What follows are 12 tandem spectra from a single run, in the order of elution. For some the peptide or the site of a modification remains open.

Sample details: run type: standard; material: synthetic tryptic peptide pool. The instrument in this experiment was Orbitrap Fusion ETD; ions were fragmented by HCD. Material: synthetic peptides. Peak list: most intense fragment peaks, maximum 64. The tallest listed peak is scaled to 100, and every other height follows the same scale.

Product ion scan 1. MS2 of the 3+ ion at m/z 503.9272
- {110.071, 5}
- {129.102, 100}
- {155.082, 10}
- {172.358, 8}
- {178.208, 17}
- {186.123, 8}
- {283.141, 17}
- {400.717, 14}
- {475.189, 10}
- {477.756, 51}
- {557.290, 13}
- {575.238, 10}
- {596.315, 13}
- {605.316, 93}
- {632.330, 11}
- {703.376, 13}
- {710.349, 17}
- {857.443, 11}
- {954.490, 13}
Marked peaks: y1-H2O 129.102, PG internal 155.082, GK internal 186.123, b3-H2O 283.141, y8^2 400.717, y10^2 477.756, y13-H2O^2 596.315, y13^2 605.316, y6 632.330, y7 703.376, b8 710.349, y9 857.443
Peptide candidates:
#1 DGKPGTPGPAGEKGNK (confidence 0.90)
Order not fixed by the main ion series: D1-K3, P4-T6, G11-K16

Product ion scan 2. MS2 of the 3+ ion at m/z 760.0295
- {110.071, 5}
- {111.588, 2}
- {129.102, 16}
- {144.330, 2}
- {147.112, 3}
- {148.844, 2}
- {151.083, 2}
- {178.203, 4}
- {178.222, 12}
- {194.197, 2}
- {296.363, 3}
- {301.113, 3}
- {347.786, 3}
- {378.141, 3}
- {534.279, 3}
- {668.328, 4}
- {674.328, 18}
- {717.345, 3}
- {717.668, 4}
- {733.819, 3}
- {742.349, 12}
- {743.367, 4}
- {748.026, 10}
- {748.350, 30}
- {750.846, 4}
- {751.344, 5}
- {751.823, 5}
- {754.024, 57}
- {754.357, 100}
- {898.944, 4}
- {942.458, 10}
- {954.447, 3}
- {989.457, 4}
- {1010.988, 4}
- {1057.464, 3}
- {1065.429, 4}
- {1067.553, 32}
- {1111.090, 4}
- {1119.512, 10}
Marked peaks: imm H 110.071, y1-H2O 129.102, y1 147.112, y10^2 534.279, y19^3 674.328, y20^3 717.345, y20^3 isotope 717.668, y7 743.367, prec-H2O^3 754.024, prec-NH3^3 754.357, y17^2 898.944, y18^2 942.458, b18^2 954.447, b19-NH3^2 989.457, y19^2 1010.988, b20-H2O^2 1057.464, b10-H2O 1065.429, y10 1067.553
Peptide candidates:
#1 QEHSGSEEAQKPNLEGSVSHK (confidence 0.90)
Order not fixed by the main ion series: G5-K11, P12-L14, E15-V18, S19-H20

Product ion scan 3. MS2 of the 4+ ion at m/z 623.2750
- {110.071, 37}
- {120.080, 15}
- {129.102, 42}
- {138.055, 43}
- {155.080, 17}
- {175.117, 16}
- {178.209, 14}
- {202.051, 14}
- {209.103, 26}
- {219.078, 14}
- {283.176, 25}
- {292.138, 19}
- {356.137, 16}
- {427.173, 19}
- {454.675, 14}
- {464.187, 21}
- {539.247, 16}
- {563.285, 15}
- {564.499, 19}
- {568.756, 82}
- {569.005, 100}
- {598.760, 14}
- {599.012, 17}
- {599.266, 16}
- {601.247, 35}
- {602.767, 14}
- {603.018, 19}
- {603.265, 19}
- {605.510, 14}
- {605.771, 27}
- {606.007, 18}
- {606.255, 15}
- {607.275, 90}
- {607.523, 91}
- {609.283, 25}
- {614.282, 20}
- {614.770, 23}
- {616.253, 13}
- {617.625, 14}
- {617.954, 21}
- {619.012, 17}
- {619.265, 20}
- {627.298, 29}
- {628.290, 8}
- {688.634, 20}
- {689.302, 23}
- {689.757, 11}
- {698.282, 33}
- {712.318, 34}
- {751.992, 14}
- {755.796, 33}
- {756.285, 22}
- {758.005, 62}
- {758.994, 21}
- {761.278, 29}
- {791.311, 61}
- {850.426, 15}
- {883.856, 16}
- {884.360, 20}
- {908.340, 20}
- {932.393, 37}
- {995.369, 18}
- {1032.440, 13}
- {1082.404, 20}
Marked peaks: imm H 110.071, imm F 120.080, b2-CH4SO 155.080, y1 175.117, HA internal 209.103, b2 219.078, PGK internal 283.176, b3-CH4SO 292.138, b3 356.137, b4 427.173, y6^2 454.675, y3 464.187, b11-H2O^2 539.247, b6-CH4SO 563.285, y20^4 568.756, y20^4 isotope 569.005, y4 601.247, y21^4 605.510, y21^4 isotope 605.771, prec-CH4SO^4 607.275, prec-CH4SO^4 isotope 607.523, b6-H2O 609.283, prec-NH3^4 619.012, prec-NH3^4 isotope 619.265, b6 627.298, b6 isotope 628.290, y18^3 688.634, y11-NH3^2 689.757, y11^2 698.282, y19^3 712.318, y12^2 755.796, y12^2 isotope 756.285, y20^3 758.005, y5 761.278, y13^2 791.311, y15^2 883.856, y15^2 isotope 884.360, y6 908.340, y16^2 932.393, y7 995.369, y18^2 1032.440, y8 1082.404
Peptide candidates:
#1 AM(+15.99)HASLPGKADGQQSSFC(+57.02)HC(+57.02)ER (confidence 0.99)
Order not fixed by the main ion series: S5-L6, G8-K9, G12-Q14, C20-E21

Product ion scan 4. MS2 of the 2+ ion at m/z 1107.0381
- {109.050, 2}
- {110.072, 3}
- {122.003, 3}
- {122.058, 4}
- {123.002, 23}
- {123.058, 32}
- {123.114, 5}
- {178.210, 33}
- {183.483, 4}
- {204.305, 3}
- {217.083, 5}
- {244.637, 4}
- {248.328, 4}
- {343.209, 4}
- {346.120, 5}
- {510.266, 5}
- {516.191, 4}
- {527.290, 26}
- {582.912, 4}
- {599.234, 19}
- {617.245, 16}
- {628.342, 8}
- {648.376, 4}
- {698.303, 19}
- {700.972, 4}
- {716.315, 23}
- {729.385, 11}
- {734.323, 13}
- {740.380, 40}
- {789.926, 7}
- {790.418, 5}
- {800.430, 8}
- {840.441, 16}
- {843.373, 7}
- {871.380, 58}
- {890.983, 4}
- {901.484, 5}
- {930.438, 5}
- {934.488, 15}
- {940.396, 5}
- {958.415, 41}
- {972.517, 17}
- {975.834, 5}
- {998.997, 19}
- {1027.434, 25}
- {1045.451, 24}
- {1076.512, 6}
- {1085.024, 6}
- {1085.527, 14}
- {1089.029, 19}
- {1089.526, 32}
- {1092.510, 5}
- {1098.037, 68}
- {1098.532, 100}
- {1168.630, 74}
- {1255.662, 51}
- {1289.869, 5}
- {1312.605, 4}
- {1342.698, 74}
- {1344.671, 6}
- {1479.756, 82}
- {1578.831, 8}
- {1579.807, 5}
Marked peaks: imm H 110.072, b2 217.083, y3 343.209, b3 346.120, y5-NH3 510.266, b5-H2O 516.191, y5 527.290, b6-H2O 617.245, y6 628.342, b7-H2O 716.315, y7 729.385, b7 734.323, y15^2 740.380, y16^2 789.926, y16^2 isotope 790.418, y8 800.430, y17^2 840.441, b8 871.380, y18^2 890.983, y9 901.484, y19^2 934.488, b9-H2O 940.396, b9 958.415, y10 972.517, y20^2 998.997, b10-H2O 1027.434, b10 1045.451, prec-H2O^2 1098.037, prec-NH3^2 1098.532, y12 1168.630, y13 1255.662, b13 1312.605, y14 1342.698, y15 1479.756, y16 1578.831
Peptide candidates:
#1 SEESTTVHSSPVATATTPSPAR (confidence 0.99)
Order not fixed by the main ion series: S1-E2, P11-V12, P18-S19, P20-R22

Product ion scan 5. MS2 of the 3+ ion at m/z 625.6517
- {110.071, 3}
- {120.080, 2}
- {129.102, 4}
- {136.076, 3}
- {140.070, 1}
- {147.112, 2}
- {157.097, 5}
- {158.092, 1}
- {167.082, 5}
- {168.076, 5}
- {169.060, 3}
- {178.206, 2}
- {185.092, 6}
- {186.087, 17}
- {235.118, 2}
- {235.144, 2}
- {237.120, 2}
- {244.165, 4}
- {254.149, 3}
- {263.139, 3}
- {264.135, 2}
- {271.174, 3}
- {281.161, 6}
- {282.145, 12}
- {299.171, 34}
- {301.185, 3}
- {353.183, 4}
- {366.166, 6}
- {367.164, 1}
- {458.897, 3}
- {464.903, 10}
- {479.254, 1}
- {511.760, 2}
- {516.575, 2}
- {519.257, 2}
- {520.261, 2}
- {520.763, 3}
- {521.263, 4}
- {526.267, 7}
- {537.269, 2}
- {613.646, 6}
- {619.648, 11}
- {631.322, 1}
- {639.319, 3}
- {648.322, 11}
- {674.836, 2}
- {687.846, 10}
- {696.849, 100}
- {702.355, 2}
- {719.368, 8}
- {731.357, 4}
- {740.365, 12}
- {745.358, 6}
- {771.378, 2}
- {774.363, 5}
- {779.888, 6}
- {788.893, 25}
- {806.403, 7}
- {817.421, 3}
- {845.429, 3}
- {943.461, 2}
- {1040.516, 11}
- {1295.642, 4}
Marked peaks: imm H 110.071, y1-H2O 129.102, imm Y 136.076, y1 147.112, PS-CO internal 157.097, a2 158.092, PS-H2O internal 167.082, b2-H2O 168.076, b2-NH3 169.060, PS internal 185.092, b2 186.087, PH internal 235.118, y2 244.165, a3 271.174, b3-H2O 281.161, b3-NH3 282.145, b3 299.171, y3 301.185, PPGT internal 353.183, y10-H2O^2 511.760, y10^2 520.763, y10^2 isotope 521.263, b11-H2O^2 526.267, PSPPGT internal 537.269, prec-H2O^3 619.648, y13-H2O^2 639.319, y13^2 648.322, y14-H2O^2 687.846, y14^2 696.849, y7 719.368, y15-H2O^2 731.357, y15^2 740.365, y16-H2O^2 779.888, y16^2 788.893, y8 806.403, b9-H2O 817.421, y17^2 845.429, y9 943.461, y10 1040.516, y13 1295.642
Peptide candidates:
#1 QGLPSPPGTPHSPSYAGPK (confidence 0.99)
Order not fixed by the main ion series: Q1-G2, P7-T9, P13-A16

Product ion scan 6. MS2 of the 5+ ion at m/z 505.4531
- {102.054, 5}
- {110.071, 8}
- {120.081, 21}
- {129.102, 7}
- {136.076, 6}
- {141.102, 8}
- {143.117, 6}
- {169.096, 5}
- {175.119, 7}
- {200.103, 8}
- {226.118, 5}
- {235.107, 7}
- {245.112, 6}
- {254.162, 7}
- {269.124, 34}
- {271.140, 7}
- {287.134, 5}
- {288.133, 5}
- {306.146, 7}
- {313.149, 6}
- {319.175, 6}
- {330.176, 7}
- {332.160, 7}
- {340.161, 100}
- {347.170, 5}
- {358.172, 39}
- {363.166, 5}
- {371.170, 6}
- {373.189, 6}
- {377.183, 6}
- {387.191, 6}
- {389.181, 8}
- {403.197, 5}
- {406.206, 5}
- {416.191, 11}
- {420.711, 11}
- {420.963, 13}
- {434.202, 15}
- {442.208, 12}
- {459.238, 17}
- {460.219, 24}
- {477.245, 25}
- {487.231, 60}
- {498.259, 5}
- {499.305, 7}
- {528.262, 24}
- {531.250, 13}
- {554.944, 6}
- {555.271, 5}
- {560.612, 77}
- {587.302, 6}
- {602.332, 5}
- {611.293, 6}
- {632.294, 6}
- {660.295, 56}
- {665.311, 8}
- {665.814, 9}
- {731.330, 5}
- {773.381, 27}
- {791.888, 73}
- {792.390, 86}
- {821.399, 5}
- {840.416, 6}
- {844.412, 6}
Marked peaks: -
Peptide candidates: no confident match

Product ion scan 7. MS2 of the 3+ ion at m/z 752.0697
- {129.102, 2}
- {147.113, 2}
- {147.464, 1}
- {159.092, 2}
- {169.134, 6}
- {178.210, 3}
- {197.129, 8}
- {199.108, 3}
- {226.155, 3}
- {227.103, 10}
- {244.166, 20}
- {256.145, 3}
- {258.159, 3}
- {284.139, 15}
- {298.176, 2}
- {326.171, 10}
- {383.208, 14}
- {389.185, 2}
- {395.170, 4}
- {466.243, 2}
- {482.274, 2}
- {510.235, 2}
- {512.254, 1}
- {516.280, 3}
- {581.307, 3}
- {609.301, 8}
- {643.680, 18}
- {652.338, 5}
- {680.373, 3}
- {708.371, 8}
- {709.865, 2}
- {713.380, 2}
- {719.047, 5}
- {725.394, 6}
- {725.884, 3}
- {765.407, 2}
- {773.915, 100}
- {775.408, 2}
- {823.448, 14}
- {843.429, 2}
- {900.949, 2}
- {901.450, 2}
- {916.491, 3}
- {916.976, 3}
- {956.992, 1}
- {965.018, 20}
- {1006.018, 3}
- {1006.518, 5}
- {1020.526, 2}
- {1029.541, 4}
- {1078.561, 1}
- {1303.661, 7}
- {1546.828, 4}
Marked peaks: y1-H2O 129.102, y1 147.113, imm W 159.092, a2 169.134, b2 197.129, PE-CO internal 199.108, y2-H2O 226.155, PE internal 227.103, y2 244.166, PW-CO internal 256.145, PW internal 284.139, a3 298.176, b3 326.171, PWV internal 383.208, PEPW internal 510.235, EPWV internal 512.254, a5 581.307, b5 609.301, y18^3 643.680, a6 680.373, b6 708.371, y20^3 719.047, y15^2 773.915, y16^2 823.448, b17^2 900.949, b17^2 isotope 901.450, y17^2 916.491, y18^2 965.018, b19^2 1006.018, b19^2 isotope 1006.518, y19-H2O^2 1020.526, y19^2 1029.541, y15 1546.828
Peptide candidates:
#1 VPEPWVPPSSAPREPSSPLPK (confidence 0.90)
Order not fixed by the main ion series: P7-S17, P18-L19

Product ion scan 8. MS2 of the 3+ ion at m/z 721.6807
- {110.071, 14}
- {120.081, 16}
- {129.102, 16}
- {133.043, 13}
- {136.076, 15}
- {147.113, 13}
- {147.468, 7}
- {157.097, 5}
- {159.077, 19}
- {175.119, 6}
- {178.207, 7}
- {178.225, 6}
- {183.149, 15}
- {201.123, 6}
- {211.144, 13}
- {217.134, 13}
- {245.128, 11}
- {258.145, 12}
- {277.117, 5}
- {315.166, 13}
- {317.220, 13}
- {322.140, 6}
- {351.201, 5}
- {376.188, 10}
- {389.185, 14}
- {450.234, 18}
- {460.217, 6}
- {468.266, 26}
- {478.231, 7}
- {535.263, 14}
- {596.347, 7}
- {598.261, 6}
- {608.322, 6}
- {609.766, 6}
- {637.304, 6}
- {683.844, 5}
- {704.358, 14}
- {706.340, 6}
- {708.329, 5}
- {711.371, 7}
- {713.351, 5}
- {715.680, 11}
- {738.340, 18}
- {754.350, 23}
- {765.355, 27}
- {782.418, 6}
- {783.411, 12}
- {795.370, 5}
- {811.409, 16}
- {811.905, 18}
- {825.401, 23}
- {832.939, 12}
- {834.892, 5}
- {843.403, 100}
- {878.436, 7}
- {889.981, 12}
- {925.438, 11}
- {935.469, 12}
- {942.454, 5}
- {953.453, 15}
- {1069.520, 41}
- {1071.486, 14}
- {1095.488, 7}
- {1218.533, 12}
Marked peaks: -
Peptide candidates: unassigned

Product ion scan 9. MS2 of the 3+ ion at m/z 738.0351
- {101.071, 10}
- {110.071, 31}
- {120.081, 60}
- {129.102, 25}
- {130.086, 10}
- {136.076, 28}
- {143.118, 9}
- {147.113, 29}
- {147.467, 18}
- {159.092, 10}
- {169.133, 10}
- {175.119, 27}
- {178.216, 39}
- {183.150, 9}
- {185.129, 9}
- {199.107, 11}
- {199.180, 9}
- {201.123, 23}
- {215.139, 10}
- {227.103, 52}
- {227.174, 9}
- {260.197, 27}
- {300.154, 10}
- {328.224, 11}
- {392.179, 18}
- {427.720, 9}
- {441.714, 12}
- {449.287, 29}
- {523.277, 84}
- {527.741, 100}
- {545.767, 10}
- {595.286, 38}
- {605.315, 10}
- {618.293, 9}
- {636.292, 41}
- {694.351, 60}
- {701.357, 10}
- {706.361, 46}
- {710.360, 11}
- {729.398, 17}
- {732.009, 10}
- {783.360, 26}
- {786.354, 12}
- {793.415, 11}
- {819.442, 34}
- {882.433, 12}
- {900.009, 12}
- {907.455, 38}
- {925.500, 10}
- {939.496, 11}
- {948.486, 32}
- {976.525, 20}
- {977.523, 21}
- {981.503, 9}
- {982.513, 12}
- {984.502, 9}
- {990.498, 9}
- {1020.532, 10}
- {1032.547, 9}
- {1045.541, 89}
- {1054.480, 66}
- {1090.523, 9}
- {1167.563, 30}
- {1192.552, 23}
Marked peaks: imm H 110.071, imm F 120.081, y1 175.119, b4 449.287, y5 595.286, y6 694.351, b13-H2O^2 701.357, b13^2 710.360, prec-H2O^3 732.009, y7 793.415, y16^2 882.433, y8 907.455, b9 990.498, y9 1020.532, b11 1192.552
Peptide candidates:
#1 HVVLPVDDDSDLNVVASFDR (confidence 0.90)
Order not fixed by the main ion series: H1-L4, P5-D9, S10-D11, A16-D19

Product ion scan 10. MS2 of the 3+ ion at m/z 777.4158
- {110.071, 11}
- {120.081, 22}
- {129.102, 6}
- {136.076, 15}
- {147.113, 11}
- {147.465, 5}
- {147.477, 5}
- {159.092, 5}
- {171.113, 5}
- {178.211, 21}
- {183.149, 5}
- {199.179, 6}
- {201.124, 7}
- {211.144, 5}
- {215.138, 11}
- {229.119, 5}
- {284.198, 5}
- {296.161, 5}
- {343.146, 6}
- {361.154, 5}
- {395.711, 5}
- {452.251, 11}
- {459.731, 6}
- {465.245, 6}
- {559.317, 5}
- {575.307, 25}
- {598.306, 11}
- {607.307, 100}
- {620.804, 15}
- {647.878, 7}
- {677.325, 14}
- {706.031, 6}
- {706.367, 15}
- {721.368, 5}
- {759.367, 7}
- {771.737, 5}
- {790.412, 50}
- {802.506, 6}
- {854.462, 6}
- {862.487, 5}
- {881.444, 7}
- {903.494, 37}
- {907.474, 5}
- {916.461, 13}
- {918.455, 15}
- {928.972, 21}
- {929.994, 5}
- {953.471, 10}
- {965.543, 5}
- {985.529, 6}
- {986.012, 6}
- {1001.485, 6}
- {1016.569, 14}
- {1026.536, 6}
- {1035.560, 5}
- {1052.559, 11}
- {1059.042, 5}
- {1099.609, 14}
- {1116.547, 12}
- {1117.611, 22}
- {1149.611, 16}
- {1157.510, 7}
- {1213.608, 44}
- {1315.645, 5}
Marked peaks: imm H 110.071, LP-CO internal 183.149, LD-CO internal 201.124, LP internal 211.144, IT internal 215.138, LD internal 229.119, TPP internal 296.161, b7^2 395.711, b8^2 452.251, y8^2 459.731, b4 465.245, b10^2 559.317, y11-CH4SO^2 575.307, y11-H2O^2 598.306, y11^2 607.307, b6 677.325, prec-NH3^3 771.737, b7 790.412, y8-CH4SO 854.462, b8 903.494, y8 918.455, y9-H2O 1001.485, y10-CH4SO 1052.559, b10-H2O 1099.609, y10 1116.547, y11-CH4SO 1149.611, y11 1213.608
Peptide candidates:
#1 HLDVPDIIITPPTPTGMM(+15.99)LPR (confidence 0.50)
#2 HLDVPDIIITPPTPTGM(+15.99)MLPR (confidence 0.40)

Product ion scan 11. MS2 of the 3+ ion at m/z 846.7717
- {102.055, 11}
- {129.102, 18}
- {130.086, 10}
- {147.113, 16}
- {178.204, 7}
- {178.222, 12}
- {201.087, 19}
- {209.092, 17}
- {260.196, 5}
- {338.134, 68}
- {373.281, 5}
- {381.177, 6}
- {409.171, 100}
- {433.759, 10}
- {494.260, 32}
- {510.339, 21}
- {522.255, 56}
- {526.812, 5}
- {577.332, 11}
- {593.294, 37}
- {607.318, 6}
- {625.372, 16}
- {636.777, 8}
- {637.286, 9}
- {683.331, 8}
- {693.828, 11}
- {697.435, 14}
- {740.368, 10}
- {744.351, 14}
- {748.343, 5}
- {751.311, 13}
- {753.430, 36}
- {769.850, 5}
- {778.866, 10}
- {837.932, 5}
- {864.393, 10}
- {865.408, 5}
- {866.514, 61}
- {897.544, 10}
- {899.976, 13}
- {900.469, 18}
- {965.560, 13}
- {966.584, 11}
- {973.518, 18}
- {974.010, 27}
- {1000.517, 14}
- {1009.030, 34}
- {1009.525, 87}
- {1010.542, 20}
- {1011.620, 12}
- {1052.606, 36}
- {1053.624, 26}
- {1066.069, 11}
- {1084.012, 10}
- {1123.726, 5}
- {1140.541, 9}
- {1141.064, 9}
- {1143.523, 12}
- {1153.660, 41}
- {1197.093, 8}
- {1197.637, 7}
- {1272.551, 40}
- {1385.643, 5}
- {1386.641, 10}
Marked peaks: imm E 102.055, y1-H2O 129.102, y1-NH3 130.086, y1 147.113, EA internal 201.087, b2 209.092, y2 260.196, b3 338.134, y3 373.281, a4 381.177, b4 409.171, y7^2 433.759, a5 494.260, y4 510.339, b5 522.255, y9^2 526.812, y10^2 577.332, b6 593.294, y5 625.372, b11^2 636.777, b11^2 isotope 637.286, b7 740.368, y6 753.430, b14-NH3^2 778.866, y7 866.514, y15^2 899.976, y15^2 isotope 900.469, y8 965.560, y16^2 973.518, y16^2 isotope 974.010, y17-NH3^2 1000.517, y17^2 1009.030, y9 1052.606, y9 isotope 1053.624, b10 1143.523, y10 1153.660, b11 1272.551, b12 1385.643
Peptide candidates:
#1 (-17.03)-QPEAIAFC(+57.02)KDEITSVLQDHLIK (confidence 0.99)
Order not fixed by the main ion series: Q1-P2, C8-D10

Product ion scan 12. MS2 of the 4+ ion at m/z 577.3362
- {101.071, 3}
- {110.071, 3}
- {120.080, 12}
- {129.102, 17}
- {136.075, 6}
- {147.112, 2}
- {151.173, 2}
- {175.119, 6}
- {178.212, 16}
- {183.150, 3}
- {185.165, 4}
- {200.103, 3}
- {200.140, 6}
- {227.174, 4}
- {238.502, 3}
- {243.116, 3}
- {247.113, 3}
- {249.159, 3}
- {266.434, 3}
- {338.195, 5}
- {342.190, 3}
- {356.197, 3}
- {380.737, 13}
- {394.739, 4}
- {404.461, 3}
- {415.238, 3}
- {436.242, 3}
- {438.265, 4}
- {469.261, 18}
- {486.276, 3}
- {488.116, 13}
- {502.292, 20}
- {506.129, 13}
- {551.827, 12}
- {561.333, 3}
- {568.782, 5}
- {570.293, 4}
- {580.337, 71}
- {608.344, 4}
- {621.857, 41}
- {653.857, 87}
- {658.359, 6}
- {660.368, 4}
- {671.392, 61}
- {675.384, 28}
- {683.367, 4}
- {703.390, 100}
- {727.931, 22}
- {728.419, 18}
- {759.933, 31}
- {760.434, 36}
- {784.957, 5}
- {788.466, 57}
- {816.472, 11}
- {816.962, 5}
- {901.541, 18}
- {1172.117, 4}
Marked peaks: imm Q 101.071, imm F 120.080, imm Y 136.075, y1 175.119, AQ internal 200.103, b2 200.140, II internal 227.174, VM(+15.99) internal 247.113, b6^2 338.195, b7^2 394.739, y12^3 436.242, y8^2 438.265, y13^3 469.261, y9^2 502.292, y10^2 551.827, prec-CH4SO^4 561.333, y11^2 580.337, y12-CH4SO^2 621.857, y12^2 653.857, b6-NH3 658.359, y13-CH4SO^2 671.392, b6 675.384, y13^2 703.390, y14-CH4SO^2 727.931, y14^2 759.933, y14^2 isotope 760.434, b7 788.466, y15^2 816.472, y15^2 isotope 816.962, b8 901.541
Peptide candidates:
#1 AKYLAQIIVM(+15.99)GVQVVGRAFAR (confidence 0.99)
Order not fixed by the main ion series: A1-K2, Y3-Q6, V14-A20